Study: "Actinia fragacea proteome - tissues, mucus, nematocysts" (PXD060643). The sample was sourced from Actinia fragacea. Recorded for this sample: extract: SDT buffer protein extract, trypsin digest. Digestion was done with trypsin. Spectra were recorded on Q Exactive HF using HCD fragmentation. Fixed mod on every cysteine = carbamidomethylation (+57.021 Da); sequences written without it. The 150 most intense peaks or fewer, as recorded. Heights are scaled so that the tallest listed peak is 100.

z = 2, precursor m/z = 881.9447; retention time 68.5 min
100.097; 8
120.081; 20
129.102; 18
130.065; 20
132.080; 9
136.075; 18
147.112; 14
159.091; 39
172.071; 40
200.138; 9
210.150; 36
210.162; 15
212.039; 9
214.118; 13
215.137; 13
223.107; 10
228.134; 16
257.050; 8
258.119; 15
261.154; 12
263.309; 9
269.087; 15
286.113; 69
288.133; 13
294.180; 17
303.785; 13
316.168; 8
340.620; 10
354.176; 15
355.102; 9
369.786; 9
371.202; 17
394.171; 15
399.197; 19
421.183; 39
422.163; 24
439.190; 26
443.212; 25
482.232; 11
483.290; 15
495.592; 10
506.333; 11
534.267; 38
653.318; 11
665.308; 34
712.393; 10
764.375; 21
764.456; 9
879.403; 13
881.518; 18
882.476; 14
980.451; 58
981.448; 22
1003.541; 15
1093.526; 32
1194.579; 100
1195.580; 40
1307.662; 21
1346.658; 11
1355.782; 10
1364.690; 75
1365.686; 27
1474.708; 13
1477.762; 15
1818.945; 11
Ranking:
* NGNIGITITDVMLCGGK, 0.99
Modifications: only the fixed ones | Chemical formula: C73H127N21O25S2 | Error: -0.3 ppm | Explained intensity: 61% | Backbone bonds with an ion: 14 of 16 | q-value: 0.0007
Fragment annotation:
y1: 147.112
y3: 261.154
y4: 421.183
y5: 534.267
y6: 665.308
y7: 764.375
y8: 879.403
y9: 980.451
y10: 1093.526
y11: 1194.579
y12: 1307.662
y13: 1364.690
y14: 1477.762
b2: 172.071
b3: 286.113
b4: 399.197
y1-H2O: 129.102
b3-NH3: 269.087
b5-NH3: 439.190
b7-NH3: 653.318
a3: 258.119
a4: 371.202
int NI-CO: 200.138
int IT: 215.137
int NI: 228.134
y9 13C: 981.448
y11 13C: 1195.580
y13 13C: 1365.686